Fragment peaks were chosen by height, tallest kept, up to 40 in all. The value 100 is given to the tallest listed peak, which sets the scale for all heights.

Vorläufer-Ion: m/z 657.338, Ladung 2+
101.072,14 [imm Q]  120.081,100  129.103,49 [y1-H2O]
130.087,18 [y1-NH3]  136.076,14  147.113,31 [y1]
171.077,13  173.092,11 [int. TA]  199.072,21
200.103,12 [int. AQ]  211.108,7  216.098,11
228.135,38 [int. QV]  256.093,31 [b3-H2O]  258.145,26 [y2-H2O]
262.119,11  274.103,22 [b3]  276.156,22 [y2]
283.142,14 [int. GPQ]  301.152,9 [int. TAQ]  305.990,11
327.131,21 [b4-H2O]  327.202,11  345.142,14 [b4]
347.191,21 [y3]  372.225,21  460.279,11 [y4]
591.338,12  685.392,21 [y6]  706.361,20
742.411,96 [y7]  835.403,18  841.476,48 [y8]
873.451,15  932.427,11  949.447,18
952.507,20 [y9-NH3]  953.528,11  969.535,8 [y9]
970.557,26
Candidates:
1) GDTAQVGPQIAEK | 99%
Modified residues: none
Formula: C55H92N16O21
Explained intensity: 61%
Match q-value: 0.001

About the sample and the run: This sample is of Clostridioides difficile 630 origin. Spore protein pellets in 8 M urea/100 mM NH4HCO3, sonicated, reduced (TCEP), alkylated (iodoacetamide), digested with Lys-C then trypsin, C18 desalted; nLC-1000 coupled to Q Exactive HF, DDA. Sample details: strain: 630; material: spores; extract: total spore proteins, urea 8 M. Enzymatic digestion was performed using trypsin. Acquired on Q Exactive HF with HCD.